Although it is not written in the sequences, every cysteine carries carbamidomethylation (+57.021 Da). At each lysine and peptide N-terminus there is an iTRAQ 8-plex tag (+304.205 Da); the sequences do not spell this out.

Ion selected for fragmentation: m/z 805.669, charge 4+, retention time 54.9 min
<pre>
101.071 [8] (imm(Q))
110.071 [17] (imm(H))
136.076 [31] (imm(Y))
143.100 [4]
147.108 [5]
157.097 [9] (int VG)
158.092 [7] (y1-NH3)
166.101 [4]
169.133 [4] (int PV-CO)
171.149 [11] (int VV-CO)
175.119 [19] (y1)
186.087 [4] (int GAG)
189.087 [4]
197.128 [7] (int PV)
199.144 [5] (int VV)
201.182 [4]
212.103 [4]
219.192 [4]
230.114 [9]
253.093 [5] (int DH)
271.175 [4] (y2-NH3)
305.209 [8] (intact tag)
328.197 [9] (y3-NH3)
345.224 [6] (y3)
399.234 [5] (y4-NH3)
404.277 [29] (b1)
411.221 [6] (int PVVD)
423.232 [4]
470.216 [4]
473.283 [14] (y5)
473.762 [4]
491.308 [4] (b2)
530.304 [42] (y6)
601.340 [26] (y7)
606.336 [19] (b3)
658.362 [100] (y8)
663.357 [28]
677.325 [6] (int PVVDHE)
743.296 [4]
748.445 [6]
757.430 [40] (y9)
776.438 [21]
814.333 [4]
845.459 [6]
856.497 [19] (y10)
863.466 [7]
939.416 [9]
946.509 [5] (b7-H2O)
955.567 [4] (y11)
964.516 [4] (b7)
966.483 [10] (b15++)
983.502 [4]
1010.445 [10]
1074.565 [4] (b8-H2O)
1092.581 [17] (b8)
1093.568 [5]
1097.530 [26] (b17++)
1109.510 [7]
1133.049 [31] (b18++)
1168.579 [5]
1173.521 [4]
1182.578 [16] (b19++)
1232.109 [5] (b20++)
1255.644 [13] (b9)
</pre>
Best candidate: VSDSISAQYPVVDHEFDAVVVGAGGAGLR
Match confidence: very high
Lower-ranked matches: n/a
PTMs: only the fixed ones; Formula: C135[13C]7H223N38[15N]O46; Share of listed intensity explained: 78%; Observed mass: 3218.647 Da; Residues the ladder does not order: S4-A7, P10-E15, F16-D17, G25-A26, G27-L28

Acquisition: Digest: trypsin. Mass spectrometer: Q Exactive.